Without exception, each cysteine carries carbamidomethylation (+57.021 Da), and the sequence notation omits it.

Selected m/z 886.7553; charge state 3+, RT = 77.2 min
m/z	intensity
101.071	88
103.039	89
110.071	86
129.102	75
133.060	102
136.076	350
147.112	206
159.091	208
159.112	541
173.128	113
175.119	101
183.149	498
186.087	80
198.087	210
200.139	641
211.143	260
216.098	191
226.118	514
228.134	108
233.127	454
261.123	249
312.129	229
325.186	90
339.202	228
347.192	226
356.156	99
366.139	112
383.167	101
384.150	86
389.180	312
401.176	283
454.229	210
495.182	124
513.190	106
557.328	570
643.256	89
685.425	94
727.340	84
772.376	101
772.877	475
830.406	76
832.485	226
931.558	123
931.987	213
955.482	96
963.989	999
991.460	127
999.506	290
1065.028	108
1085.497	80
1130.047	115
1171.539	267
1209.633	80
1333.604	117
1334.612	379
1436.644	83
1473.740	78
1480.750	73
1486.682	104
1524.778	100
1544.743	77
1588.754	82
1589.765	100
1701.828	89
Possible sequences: {"GGTNAEMAPQIDYTMM[Oxidation]VFKPIAEK": "weak", "GGTNAEMAPQIDYTM[Oxidation]MVFKPIAEK": "weak"}
Same sequence; the site is what is uncertain.
Source protein: RNA 3'-terminal phosphate cyclase (RtcA, Q9D7H3); Protein positions: 123-146; Organism: Mus musculus; Neutral mass: 2657.244 Da
Labelled peaks under the best match: 101.071 = immonium Q, 129.102 = y1-H2O+, 136.076 = immonium Y, 147.112 = y1+, 198.087 = b3-H2O+, 216.098 = b3+, 312.129 = b4-H2O+, 339.202 = internal PQI, 347.192 = y3+, 383.167 = b5-H2O+, 384.150 = b5-NH3+, 401.176 = b5+, 454.229 = internal PQID, 513.190 = b6-NH3+, 557.328 = y5+, 643.256 = b7-H2O+, 685.425 = y6+, 832.485 = y7+, 931.558 = y8+, 931.987 = y16-CH4SO++, 955.482 = y16-NH3++, 963.989 = y16++, 999.506 = y17++, 1065.028 = y18++, 1209.633 = y10+, 1473.740 = y12+, 1524.778 = y13-CH4SO+, 1588.754 = y13+, 1589.765 = y13+ M+1

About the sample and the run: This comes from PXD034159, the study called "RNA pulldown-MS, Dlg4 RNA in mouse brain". The sample analysed here came from Mus musculus. Experimental condition: material: brain lysate; extract: RNA pulldown eluate (biotin elution). The proteins had been digested by trypsin. Instrument: Q Exactive HF.